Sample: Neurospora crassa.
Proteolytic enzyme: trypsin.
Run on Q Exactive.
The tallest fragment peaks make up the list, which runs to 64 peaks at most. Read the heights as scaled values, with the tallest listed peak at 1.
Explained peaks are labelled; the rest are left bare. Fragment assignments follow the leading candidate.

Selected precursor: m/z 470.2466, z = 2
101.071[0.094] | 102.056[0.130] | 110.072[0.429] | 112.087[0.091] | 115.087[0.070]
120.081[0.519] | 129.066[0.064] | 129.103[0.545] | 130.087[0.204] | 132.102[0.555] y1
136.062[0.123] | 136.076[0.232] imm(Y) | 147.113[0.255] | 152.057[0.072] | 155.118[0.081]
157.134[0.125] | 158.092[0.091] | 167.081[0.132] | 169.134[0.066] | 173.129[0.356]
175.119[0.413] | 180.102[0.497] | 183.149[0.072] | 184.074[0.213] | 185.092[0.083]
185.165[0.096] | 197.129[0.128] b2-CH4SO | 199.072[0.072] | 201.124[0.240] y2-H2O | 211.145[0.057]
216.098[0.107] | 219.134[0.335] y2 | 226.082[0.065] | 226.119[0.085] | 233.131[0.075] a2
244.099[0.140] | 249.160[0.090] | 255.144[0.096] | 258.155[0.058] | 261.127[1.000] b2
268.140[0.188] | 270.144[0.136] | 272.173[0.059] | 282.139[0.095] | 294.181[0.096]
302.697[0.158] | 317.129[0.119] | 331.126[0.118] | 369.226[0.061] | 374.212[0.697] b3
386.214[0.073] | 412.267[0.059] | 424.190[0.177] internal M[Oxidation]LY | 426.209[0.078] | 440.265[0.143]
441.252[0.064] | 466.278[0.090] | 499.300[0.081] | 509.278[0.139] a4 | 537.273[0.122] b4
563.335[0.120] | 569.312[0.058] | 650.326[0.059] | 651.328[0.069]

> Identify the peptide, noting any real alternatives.
IM[Oxidation]LYPSSI (prob. 0.99)

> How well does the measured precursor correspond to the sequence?
Theoretical m/z = 470.2464, thus error = +0.4 ppm.